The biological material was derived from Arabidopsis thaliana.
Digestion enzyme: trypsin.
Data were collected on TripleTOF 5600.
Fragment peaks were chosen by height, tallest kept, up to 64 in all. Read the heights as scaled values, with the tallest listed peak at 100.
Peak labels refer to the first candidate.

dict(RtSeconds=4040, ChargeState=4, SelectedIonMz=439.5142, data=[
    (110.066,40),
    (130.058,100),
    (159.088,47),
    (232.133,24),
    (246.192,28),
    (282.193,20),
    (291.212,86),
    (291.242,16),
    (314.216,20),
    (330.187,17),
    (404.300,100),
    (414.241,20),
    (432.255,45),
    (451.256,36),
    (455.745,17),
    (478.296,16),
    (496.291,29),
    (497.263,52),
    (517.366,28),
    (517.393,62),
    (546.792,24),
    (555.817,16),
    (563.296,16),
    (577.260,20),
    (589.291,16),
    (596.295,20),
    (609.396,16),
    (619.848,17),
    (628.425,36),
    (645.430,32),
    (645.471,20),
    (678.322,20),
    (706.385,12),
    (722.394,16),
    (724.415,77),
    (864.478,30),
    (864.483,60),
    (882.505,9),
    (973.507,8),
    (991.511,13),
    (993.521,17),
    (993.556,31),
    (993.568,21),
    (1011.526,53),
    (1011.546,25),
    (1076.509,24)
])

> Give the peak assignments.
y1 at 291.21 | y2 at 404.30 | y3 at 517.39 | y4 at 645.43 | b3 at 496.29 | b4 at 609.40 | b5 at 724.42 | b6²⁺ at 455.75 | b7 at 1011.55 | b8²⁺ at 555.82 | b9²⁺ at 619.85 | y4-NH3 at 628.43 | b3-H2O at 478.30 | b7-H2O at 993.52 | b7-H2O²⁺ at 497.26 | b8-H2O²⁺ at 546.79

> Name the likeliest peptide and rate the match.
(itraq4)-IHTIDWTVQLLK(itraq4)
Match probability: 99%

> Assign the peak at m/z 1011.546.
That peak, m/z 1011.546, is b7: the first 7 residues (IHTIDWT), charge 1+.